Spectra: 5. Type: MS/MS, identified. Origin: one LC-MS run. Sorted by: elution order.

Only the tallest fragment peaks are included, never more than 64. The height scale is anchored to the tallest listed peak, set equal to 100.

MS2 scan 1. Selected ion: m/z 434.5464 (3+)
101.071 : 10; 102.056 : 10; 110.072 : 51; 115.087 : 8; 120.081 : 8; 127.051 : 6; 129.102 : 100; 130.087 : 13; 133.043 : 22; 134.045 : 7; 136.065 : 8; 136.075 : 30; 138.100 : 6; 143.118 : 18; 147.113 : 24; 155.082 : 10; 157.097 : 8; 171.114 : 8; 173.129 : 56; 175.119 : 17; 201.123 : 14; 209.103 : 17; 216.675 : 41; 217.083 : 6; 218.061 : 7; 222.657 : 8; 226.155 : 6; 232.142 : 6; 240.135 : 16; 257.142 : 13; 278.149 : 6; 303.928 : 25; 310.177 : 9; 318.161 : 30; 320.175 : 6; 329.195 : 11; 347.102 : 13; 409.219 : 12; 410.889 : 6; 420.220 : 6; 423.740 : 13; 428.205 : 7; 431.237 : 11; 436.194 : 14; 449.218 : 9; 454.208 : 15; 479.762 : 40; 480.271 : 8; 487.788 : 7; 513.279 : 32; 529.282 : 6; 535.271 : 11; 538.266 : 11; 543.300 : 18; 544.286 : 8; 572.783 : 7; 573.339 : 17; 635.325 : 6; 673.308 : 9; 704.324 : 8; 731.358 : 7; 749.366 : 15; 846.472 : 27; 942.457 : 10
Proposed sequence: HASASVGGPEAYR
Certainty: firm, 99%
Could also be: none close
Modifications: none; Molecular formula: C55H84N18O19; Backbone bonds with an ion: 7 of 12; Source protein: Peptide chain release factor 1-like, mitochondrial (Mtrf1l, Q8BJU9); Residues whose order the peaks leave open: H1-A2, S3-S5, A11-Y12
Peak identities:
101.071 : 10 "?"; 102.056 : 10 "immonium E"; 110.072 : 51 "immonium H"; 115.087 : 8 "?"; 120.081 : 8 "?"; 127.051 : 6 "?"; 129.102 : 100 "?"; 130.087 : 13 "?"; 133.043 : 22 "?"; 134.045 : 7 "?"; 136.065 : 8 "?"; 136.075 : 30 "immonium Y"; 138.100 : 6 "?"; 143.118 : 18 "?"; 147.113 : 24 "?"; 155.082 : 10 "?"; 157.097 : 8 "?"; 171.114 : 8 "?"; 173.129 : 56 "?"; 175.119 : 17 "y1"; 201.123 : 14 "?"; 209.103 : 17 "b2"; 216.675 : 41 "?"; 217.083 : 6 "?"; 218.061 : 7 "?"; 222.657 : 8 "?"; 226.155 : 6 "?"; 232.142 : 6 "?"; 240.135 : 16 "?"; 257.142 : 13 "?"; 278.149 : 6 "?"; 303.928 : 25 "?"; 310.177 : 9 "?"; 318.161 : 30 "y5++"; 320.175 : 6 "y2-H2O"; 329.195 : 11 "?"; 347.102 : 13 "?"; 409.219 : 12 "y3"; 410.889 : 6 "?"; 420.220 : 6 "?"; 423.740 : 13 "?"; 428.205 : 7 "?"; 431.237 : 11 "?"; 436.194 : 14 "b5-H2O"; 449.218 : 9 "?"; 454.208 : 15 "b5"; 479.762 : 40 "?"; 480.271 : 8 "?"; 487.788 : 7 "?"; 513.279 : 32 "?"; 529.282 : 6 "?"; 535.271 : 11 "b6-H2O"; 538.266 : 11 "y4"; 543.300 : 18 "?"; 544.286 : 8 "?"; 572.783 : 7 "?"; 573.339 : 17 "?"; 635.325 : 6 "y5"; 673.308 : 9 "?"; 704.324 : 8 "?"; 731.358 : 7 "y7-H2O"; 749.366 : 15 "y7"; 846.472 : 27 "?"; 942.457 : 10 "?"

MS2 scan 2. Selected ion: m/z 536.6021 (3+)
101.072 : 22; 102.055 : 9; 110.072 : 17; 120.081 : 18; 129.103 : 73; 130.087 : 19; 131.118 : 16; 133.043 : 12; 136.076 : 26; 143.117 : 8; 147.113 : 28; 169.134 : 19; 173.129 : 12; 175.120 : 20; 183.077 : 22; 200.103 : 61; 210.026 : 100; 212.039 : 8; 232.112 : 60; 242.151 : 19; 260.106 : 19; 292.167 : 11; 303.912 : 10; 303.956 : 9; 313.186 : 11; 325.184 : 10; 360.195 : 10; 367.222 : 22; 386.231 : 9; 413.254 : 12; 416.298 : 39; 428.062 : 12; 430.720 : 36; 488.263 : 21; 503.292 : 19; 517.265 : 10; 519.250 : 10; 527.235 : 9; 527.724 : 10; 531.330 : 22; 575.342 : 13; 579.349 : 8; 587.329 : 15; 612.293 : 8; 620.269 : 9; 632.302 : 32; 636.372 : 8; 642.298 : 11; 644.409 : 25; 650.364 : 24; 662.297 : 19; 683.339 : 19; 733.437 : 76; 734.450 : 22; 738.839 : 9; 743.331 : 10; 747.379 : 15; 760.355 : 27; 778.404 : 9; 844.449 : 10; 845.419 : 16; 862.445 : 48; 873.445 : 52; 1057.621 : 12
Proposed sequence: GRGAANDSTQFTVAGR
Certainty: good, 90%
Could also be: none close
Modifications: none; Molecular formula: C65H106N24O24; Backbone bonds with an ion: 4 of 15; Source protein: Supervillin (Svil, Q8K4L3); Residues whose order the peaks leave open: G1-D7, S8-Q10, T12-G15
Peak identities:
101.072 : 22 "immonium Q"; 102.055 : 9 "?"; 110.072 : 17 "?"; 120.081 : 18 "immonium F"; 129.103 : 73 "?"; 130.087 : 19 "?"; 131.118 : 16 "?"; 133.043 : 12 "?"; 136.076 : 26 "?"; 143.117 : 8 "?"; 147.113 : 28 "?"; 169.134 : 19 "?"; 173.129 : 12 "?"; 175.120 : 20 "y1"; 183.077 : 22 "?"; 200.103 : 61 "?"; 210.026 : 100 "?"; 212.039 : 8 "?"; 232.112 : 60 "?"; 242.151 : 19 "?"; 260.106 : 19 "?"; 292.167 : 11 "?"; 303.912 : 10 "?"; 303.956 : 9 "?"; 313.186 : 11 "?"; 325.184 : 10 "?"; 360.195 : 10 "?"; 367.222 : 22 "?"; 386.231 : 9 "?"; 413.254 : 12 "?"; 416.298 : 39 "?"; 428.062 : 12 "?"; 430.720 : 36 "?"; 488.263 : 21 "?"; 503.292 : 19 "y5"; 517.265 : 10 "?"; 519.250 : 10 "?"; 527.235 : 9 "?"; 527.724 : 10 "?"; 531.330 : 22 "?"; 575.342 : 13 "?"; 579.349 : 8 "?"; 587.329 : 15 "?"; 612.293 : 8 "?"; 620.269 : 9 "?"; 632.302 : 32 "?"; 636.372 : 8 "?"; 642.298 : 11 "b7"; 644.409 : 25 "?"; 650.364 : 24 "y6"; 662.297 : 19 "?"; 683.339 : 19 "?"; 733.437 : 76 "?"; 734.450 : 22 "?"; 738.839 : 9 "?"; 743.331 : 10 "?"; 747.379 : 15 "?"; 760.355 : 27 "?"; 778.404 : 9 "?"; 844.449 : 10 "?"; 845.419 : 16 "?"; 862.445 : 48 "y8-NH3"; 873.445 : 52 "?"; 1057.621 : 12 "?"
Looks chimeric with: AQLQDLNDR (2+), giving 200.103: b2 | 313.186: b3 | 632.302: y5 | 760.355: y6 | 873.445: y7

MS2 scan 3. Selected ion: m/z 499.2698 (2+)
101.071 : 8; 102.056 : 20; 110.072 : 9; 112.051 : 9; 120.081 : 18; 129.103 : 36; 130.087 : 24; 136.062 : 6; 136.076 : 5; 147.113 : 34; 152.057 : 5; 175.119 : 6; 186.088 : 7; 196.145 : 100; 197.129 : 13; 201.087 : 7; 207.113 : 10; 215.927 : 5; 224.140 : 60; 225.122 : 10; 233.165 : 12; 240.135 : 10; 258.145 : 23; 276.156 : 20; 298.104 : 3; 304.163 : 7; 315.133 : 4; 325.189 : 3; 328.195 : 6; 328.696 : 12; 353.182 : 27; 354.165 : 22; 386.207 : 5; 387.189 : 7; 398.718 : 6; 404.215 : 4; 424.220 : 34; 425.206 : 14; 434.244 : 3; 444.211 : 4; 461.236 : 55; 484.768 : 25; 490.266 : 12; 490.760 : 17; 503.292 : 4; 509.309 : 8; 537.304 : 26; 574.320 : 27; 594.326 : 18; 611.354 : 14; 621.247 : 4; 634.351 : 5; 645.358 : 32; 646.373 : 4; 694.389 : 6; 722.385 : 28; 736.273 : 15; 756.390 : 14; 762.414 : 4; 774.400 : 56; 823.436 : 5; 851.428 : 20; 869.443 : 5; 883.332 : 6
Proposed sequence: QIIEHTEK
Certainty: good, 85%
Could also be: none of these - speculative, 15%
Modifications: none; Molecular formula: C43H72N12O15; Backbone bonds with an ion: 3 of 7; Source protein: Diacylglycerol kinase delta (Dgkd, E9PUQ8); Residues whose order the peaks leave open: Q1-I2, I3-T6
Peak identities:
101.071 : 8 "a1"; 102.056 : 20 "immonium E"; 110.072 : 9 "immonium H"; 112.051 : 9 "?"; 120.081 : 18 "?"; 129.103 : 36 "y1-H2O"; 130.087 : 24 "y1-NH3"; 136.062 : 6 "?"; 136.076 : 5 "?"; 147.113 : 34 "y1"; 152.057 : 5 "?"; 175.119 : 6 "?"; 186.088 : 7 "?"; 196.145 : 100 "?"; 197.129 : 13 "?"; 201.087 : 7 "?"; 207.113 : 10 "?"; 215.927 : 5 "?"; 224.140 : 60 "b2-H2O"; 225.122 : 10 "b2-NH3"; 233.165 : 12 "?"; 240.135 : 10 "?"; 258.145 : 23 "y2-H2O"; 276.156 : 20 "y2"; 298.104 : 3 "?"; 304.163 : 7 "?"; 315.133 : 4 "?"; 325.189 : 3 "?"; 328.195 : 6 "?"; 328.696 : 12 "?"; 353.182 : 27 "b6-NH3++"; 354.165 : 22 "?"; 386.207 : 5 "?"; 387.189 : 7 "?"; 398.718 : 6 "?"; 404.215 : 4 "?"; 424.220 : 34 "?"; 425.206 : 14 "?"; 434.244 : 3 "?"; 444.211 : 4 "?"; 461.236 : 55 "?"; 484.768 : 25 "?"; 490.266 : 12 "precursor-H2O++"; 490.760 : 17 "precursor-NH3++"; 503.292 : 4 "?"; 509.309 : 8 "?"; 537.304 : 26 "?"; 574.320 : 27 "?"; 594.326 : 18 "?"; 611.354 : 14 "?"; 621.247 : 4 "?"; 634.351 : 5 "?"; 645.358 : 32 "?"; 646.373 : 4 "?"; 694.389 : 6 "a6"; 722.385 : 28 "b6"; 736.273 : 15 "?"; 756.390 : 14 "y6"; 762.414 : 4 "?"; 774.400 : 56 "?"; 823.436 : 5 "a7"; 851.428 : 20 "b7"; 869.443 : 5 "?"; 883.332 : 6 "?"

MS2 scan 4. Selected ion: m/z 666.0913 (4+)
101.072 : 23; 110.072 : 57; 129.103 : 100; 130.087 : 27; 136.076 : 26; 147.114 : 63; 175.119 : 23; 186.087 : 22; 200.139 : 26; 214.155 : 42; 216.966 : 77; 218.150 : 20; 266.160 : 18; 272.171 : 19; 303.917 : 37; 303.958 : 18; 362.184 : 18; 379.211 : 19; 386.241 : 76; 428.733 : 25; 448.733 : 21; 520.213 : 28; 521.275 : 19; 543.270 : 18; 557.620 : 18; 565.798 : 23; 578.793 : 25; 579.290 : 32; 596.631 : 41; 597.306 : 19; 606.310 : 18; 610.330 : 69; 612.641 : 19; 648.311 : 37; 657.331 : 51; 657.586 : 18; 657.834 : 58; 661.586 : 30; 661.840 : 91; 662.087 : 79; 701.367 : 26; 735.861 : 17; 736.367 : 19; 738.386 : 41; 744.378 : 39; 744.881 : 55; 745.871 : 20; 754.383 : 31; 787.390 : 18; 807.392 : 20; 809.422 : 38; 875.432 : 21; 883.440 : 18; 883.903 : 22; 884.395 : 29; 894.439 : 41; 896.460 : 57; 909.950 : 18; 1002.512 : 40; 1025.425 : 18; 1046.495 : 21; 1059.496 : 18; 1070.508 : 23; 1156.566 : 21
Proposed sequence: QIHMVHKPGLYNSPYSAQSHPAAK
Certainty: good, 90%
Could also be: none close
Modifications: none; Molecular formula: C119H181N35O33S; Backbone bonds with an ion: 11 of 23; Source protein: Sorbin and SH3 domain-containing protein 2 (Sorbs2, Q3UTJ2); Residues whose order the peaks leave open: Q1-I2, M4-K7, P8-S13, P14-Y15, S19-H20, P21-A22
Peak identities:
101.072 : 23 "a1"; 110.072 : 57 "immonium H"; 129.103 : 100 "y1-H2O"; 130.087 : 27 "y1-NH3"; 136.076 : 26 "immonium Y"; 147.114 : 63 "y1"; 175.119 : 23 "?"; 186.087 : 22 "?"; 200.139 : 26 "y2-H2O"; 214.155 : 42 "a2"; 216.966 : 77 "?"; 218.150 : 20 "y2"; 266.160 : 18 "internal HK"; 272.171 : 19 "?"; 303.917 : 37 "?"; 303.958 : 18 "?"; 362.184 : 18 "b3-NH3"; 379.211 : 19 "b3"; 386.241 : 76 "y4"; 428.733 : 25 "b7-H2O++"; 448.733 : 21 "y9++"; 520.213 : 28 "?"; 521.275 : 19 "?"; 543.270 : 18 "?"; 557.620 : 18 "?"; 565.798 : 23 "?"; 578.793 : 25 "y11++"; 579.290 : 32 "y11++ isotope"; 596.631 : 41 "y17+++"; 597.306 : 19 "?"; 606.310 : 18 "?"; 610.330 : 69 "y6"; 612.641 : 19 "?"; 648.311 : 37 "?"; 657.331 : 51 "?"; 657.586 : 18 "?"; 657.834 : 58 "?"; 661.586 : 30 "precursor-H2O++++"; 661.840 : 91 "precursor-NH3++++"; 662.087 : 79 "precursor-NH3++++ isotope"; 701.367 : 26 "b12-NH3++"; 735.861 : 17 "?"; 736.367 : 19 "?"; 738.386 : 41 "y7"; 744.378 : 39 "b13-H2O++"; 744.881 : 55 "b13-NH3++"; 745.871 : 20 "?"; 754.383 : 31 "?"; 787.390 : 18 "?"; 807.392 : 20 "y22+++"; 809.422 : 38 "y8"; 875.432 : 21 "?"; 883.440 : 18 "b15++"; 883.903 : 22 "?"; 884.395 : 29 "?"; 894.439 : 41 "y17++"; 896.460 : 57 "y9"; 909.950 : 18 "?"; 1002.512 : 40 "?"; 1025.425 : 18 "?"; 1046.495 : 21 "?"; 1059.496 : 18 "?"; 1070.508 : 23 "?"; 1156.566 : 21 "y11"

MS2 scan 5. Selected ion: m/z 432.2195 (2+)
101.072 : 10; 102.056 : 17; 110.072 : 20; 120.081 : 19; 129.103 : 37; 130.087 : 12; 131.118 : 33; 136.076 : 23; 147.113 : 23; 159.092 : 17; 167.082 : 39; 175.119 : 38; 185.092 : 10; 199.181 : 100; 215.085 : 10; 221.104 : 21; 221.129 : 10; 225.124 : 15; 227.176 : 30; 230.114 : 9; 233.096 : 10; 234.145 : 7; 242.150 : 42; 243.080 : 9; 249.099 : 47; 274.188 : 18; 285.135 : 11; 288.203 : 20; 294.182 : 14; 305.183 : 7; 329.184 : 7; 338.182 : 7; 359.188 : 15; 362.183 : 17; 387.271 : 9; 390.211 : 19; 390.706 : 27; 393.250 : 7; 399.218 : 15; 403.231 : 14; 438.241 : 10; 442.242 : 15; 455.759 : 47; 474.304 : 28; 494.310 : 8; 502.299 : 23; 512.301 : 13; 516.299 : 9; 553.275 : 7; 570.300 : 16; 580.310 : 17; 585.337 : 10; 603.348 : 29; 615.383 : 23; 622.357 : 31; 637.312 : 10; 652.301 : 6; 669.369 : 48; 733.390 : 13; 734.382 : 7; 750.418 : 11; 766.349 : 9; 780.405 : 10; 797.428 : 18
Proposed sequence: EMESVLR
Certainty: firm, 99%
Could also be: none close
Modifications: none; Molecular formula: C35H62N10O13S; Backbone bonds with an ion: 6 of 6; Source protein: Mitotic interactor and substrate of PLK1 (Misp, Q9D279); Residues whose order the peaks leave open: none
Peak identities:
101.072 : 10 "?"; 102.056 : 17 "a1"; 110.072 : 20 "?"; 120.081 : 19 "?"; 129.103 : 37 "?"; 130.087 : 12 "?"; 131.118 : 33 "?"; 136.076 : 23 "?"; 147.113 : 23 "?"; 159.092 : 17 "?"; 167.082 : 39 "?"; 175.119 : 38 "y1"; 185.092 : 10 "?"; 199.181 : 100 "?"; 215.085 : 10 "?"; 221.104 : 21 "?"; 221.129 : 10 "?"; 225.124 : 15 "?"; 227.176 : 30 "?"; 230.114 : 9 "?"; 233.096 : 10 "a2"; 234.145 : 7 "?"; 242.150 : 42 "?"; 243.080 : 9 "b2-H2O"; 249.099 : 47 "?"; 274.188 : 18 "?"; 285.135 : 11 "?"; 288.203 : 20 "y2"; 294.182 : 14 "?"; 305.183 : 7 "?"; 329.184 : 7 "?"; 338.182 : 7 "?"; 359.188 : 15 "y6-NH3++"; 362.183 : 17 "?"; 387.271 : 9 "y3"; 390.211 : 19 "?"; 390.706 : 27 "?"; 393.250 : 7 "?"; 399.218 : 15 "?"; 403.231 : 14 "?"; 438.241 : 10 "?"; 442.242 : 15 "?"; 455.759 : 47 "?"; 474.304 : 28 "y4"; 494.310 : 8 "?"; 502.299 : 23 "?"; 512.301 : 13 "?"; 516.299 : 9 "?"; 553.275 : 7 "?"; 570.300 : 16 "?"; 580.310 : 17 "?"; 585.337 : 10 "y5-H2O"; 603.348 : 29 "y5"; 615.383 : 23 "?"; 622.357 : 31 "?"; 637.312 : 10 "?"; 652.301 : 6 "?"; 669.369 : 48 "?"; 733.390 : 13 "?"; 734.382 : 7 "y6"; 750.418 : 11 "?"; 766.349 : 9 "?"; 780.405 : 10 "?"; 797.428 : 18 "?"

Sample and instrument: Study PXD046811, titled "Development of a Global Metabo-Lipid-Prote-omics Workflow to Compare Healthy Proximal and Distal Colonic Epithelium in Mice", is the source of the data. The specimen is from Mus musculus. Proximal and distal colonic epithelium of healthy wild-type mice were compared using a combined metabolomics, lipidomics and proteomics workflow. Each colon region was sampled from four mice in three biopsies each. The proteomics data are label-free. Recorded for this sample: genotype: wild type; health: healthy. The peptides come from proteins digested with trypsin. Acquisition: HCD on Q Exactive HF-X.